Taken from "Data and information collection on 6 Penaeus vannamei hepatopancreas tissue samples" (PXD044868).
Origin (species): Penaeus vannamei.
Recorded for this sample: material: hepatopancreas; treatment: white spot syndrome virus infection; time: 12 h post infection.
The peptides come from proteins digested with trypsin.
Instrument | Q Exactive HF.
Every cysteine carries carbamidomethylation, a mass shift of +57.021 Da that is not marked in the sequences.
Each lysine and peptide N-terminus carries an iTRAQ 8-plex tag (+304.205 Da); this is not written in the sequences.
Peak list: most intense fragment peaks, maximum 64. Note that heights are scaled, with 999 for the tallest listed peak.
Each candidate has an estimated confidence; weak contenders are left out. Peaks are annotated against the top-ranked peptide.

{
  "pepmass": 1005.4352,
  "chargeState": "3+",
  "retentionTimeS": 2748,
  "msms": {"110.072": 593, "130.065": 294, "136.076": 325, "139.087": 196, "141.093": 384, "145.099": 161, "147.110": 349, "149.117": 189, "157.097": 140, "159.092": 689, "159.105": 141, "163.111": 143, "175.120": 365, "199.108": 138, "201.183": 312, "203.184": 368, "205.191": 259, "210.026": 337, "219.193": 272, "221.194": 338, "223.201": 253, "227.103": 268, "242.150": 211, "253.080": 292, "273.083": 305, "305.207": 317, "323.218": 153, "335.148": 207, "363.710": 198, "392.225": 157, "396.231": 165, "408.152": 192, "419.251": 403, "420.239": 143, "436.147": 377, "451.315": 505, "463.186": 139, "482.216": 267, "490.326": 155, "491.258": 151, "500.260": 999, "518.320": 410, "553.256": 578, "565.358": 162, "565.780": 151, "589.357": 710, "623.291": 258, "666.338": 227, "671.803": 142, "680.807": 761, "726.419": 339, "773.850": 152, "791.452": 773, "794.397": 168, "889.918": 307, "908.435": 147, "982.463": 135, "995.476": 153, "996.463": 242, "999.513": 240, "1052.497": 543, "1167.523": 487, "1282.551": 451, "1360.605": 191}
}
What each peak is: 175.120 y1; 335.148 y2; 482.216 y3; 553.256 y4; 666.338 y5; 794.397 y6; 908.435 y7; 995.476 y8; 1052.497 y9; 1167.523 y10; 1282.551 y11; 419.251 b1; 518.320 b2; 589.357 b3; 726.419 b4; 363.710 b4^2; 392.225 b5^2; 999.513 b7; 500.260 b7^2; 565.780 b8^2; 623.291 b9^2; 1360.605 b10; 680.807 b10^2; 773.850 b11^2; 491.258 b7-18^2; 671.803 b10-18^2; 490.326 a2; 242.150 int(QI); 110.072 imm H; 159.092 imm W
Hits: {"NVAHGTDMN(deam)DWWDN(deam)GSNQIAFCR": 0.98}
Molecular formula: C121[13C]7H184N37[15N]O43S2; Calculated mass: 3013.3026 Da; Bond coverage: 21 of 22; Neutral mass: 3013.284 Da